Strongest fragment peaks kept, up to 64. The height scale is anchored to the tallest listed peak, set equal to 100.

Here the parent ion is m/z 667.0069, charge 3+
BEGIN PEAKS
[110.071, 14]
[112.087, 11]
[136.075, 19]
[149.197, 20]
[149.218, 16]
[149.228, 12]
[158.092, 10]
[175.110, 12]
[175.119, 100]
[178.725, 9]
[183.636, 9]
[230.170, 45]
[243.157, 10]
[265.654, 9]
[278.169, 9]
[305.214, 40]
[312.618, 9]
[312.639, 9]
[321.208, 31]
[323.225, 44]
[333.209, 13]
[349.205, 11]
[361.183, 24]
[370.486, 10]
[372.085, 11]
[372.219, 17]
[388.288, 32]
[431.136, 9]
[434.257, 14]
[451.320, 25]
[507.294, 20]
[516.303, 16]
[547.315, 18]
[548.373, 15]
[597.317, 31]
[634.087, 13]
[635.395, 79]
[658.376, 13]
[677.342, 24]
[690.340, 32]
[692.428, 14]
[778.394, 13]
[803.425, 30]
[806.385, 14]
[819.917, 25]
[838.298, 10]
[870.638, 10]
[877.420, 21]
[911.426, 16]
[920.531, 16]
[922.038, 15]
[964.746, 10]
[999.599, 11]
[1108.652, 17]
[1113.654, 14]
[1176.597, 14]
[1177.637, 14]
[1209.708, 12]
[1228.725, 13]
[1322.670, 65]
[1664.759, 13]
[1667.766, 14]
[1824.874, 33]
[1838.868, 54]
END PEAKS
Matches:
  (+304.21)-EQDEAYRLSLEADR (confidence 99%)
Intensity explained: 37%
Cleavages seen: 8 of 13
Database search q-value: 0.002
Species: Mus musculus
Neutral mass: 1997.999 Da
Residues the ladder does not order: Q2-D3, Y6-R7, S9-E11, A12-D13
Peak identities:
- y1, 175.12
- y3, 361.18
- y6, 690.34
- y7, 803.43
- y10 2+, 597.32
- y11, 1322.67
- b1, 434.26
- b3, 677.34
- b4, 806.39
- b5, 877.42
- b11 2+, 819.92
- y1-NH3, 158.09
- y10-NH3, 1176.60
- a4, 778.39
- imm. R-NH3, 112.09
- imm. Y, 136.08
- cleaved tag, 305.21

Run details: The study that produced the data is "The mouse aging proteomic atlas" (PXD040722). The sample was sourced from Mus musculus. Sample details: strain: C57BL/6J; genotype: wild type; mixed in run: ages 6, 15, 24 and 30 months. Enzymatic digestion was performed using trypsin. Acquired on Orbitrap Fusion Lumos.